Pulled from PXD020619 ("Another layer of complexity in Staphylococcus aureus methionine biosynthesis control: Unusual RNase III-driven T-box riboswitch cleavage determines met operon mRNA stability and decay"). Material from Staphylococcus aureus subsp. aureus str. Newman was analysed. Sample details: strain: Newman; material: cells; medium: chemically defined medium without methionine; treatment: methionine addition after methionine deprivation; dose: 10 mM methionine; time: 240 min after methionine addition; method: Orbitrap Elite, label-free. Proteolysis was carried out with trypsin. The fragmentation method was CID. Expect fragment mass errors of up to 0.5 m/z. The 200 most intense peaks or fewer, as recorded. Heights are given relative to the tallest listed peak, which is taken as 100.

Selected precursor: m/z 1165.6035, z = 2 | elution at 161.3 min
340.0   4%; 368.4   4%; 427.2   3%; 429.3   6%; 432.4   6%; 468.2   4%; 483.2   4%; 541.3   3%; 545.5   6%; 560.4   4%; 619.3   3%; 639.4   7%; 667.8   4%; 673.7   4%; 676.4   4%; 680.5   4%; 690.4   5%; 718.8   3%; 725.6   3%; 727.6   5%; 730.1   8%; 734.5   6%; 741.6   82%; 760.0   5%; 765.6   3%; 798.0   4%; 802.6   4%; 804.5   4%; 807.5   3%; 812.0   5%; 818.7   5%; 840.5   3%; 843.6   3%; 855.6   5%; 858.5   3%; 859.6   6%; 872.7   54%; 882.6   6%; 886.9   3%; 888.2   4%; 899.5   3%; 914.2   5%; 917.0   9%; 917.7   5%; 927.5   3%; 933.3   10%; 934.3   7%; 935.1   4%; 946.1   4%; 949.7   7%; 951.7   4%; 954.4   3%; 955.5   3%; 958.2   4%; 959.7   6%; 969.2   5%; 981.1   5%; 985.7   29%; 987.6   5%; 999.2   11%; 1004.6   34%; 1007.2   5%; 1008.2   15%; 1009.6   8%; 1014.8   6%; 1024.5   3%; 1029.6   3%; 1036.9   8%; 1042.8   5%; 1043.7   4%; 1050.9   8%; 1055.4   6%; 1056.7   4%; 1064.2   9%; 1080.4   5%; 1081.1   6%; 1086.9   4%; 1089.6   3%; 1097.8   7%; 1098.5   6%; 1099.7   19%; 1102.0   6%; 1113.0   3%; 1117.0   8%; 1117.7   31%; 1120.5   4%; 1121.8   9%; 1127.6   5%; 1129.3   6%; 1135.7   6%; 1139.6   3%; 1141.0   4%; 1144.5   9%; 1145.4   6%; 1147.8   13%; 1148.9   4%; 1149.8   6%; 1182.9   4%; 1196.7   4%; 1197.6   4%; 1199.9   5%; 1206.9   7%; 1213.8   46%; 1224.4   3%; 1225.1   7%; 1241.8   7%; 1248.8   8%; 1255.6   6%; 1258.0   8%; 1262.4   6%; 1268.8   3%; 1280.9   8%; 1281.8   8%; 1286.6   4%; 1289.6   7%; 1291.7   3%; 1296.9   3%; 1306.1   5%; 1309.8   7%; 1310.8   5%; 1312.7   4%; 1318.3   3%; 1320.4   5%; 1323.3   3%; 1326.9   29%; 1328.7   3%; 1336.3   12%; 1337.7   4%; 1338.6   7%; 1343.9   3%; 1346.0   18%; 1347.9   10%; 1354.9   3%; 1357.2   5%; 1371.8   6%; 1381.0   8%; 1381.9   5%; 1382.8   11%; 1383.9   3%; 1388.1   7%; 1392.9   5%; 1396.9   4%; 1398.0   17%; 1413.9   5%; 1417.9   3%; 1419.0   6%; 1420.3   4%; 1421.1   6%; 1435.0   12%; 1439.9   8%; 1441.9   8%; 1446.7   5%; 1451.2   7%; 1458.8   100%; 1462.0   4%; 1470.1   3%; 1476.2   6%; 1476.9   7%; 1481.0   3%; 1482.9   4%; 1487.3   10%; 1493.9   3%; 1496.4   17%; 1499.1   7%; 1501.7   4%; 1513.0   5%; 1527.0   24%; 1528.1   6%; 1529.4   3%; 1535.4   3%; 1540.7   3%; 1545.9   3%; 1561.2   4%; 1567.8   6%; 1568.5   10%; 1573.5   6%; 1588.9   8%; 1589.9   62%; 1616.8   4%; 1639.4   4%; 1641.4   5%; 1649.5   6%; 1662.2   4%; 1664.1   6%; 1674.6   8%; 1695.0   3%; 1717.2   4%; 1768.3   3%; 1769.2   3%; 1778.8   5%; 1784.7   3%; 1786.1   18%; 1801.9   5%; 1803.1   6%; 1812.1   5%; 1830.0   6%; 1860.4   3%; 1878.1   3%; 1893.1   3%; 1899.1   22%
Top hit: DALEVFEEAINNIMPVLE[+57.0215]VK 55%; else DALEVFEEAINNIMPVLEVK[+57.0215] 20%
Measured neutral mass: 2329.192 Da
Interpreted peaks, taking the likeliest candidate:
b4	429.3
y3	432.4
y4	545.5
y6	741.6
b7	804.5
y7-NH3	855.6
y7	872.7
y8	985.7
b9	1004.6
y9	1099.7
b10	1117.7
y10	1213.8
y11-NH3	1309.8
y11-NH3 iso1	1310.8
y11	1326.9
b12-NH3	1328.7
y12	1398.0
b13	1458.8
y13	1527.0
y13 iso1	1528.1
b14	1589.9
b16 or y15-NH3	1786.1
y15	1803.1
b17	1899.1